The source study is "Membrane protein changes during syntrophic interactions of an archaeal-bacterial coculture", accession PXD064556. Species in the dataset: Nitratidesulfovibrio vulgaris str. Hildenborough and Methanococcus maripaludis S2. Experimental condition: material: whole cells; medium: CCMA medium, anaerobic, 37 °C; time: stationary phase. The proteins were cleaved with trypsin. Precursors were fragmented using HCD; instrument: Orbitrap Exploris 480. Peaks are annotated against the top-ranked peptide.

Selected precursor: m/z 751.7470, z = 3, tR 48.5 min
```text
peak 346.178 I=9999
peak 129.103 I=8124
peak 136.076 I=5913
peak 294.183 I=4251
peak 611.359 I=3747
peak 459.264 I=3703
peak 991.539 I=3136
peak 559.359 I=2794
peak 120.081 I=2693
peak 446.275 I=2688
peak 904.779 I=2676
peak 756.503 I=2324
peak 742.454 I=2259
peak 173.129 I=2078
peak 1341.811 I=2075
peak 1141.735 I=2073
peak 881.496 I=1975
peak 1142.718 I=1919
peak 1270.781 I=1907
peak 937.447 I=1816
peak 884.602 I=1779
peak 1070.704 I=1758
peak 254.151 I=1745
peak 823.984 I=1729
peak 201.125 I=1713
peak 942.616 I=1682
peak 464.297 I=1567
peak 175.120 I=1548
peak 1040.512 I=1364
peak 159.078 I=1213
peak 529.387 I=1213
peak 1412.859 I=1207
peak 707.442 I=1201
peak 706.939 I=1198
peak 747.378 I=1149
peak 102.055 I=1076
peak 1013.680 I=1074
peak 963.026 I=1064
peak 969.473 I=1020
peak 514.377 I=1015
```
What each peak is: y4 = 529.387, y7 +ELL = 884.602, y9 +SV = 1070.704, y10 +A = 1141.735, y11 +E = 1270.781, y12 +A = 1341.811, y13 +A = 1412.859, y13++ = 706.939, y14++ +A = 742.454, y15++ +Y = 823.984, y16++ +D = 881.496, y17++ +Y = 963.026, y18++ +G = 991.539, b2 +AS = 159.078, y1-H2O = 129.103, b3-H2O = 254.151, immonium E = 102.055, immonium Y = 136.076, y13++ isotope = 707.442
Ranked matches:
- ASLGYDYAAAEASVELLLLRK (high)
Explained intensity: 45%
Bond coverage: 13 of 20
Species: Nitratidesulfovibrio vulgaris
Observed mass: 2252.219 Da
Order not shown by the fragments: A1-S2, S13-V14, E15-L17, L18-K21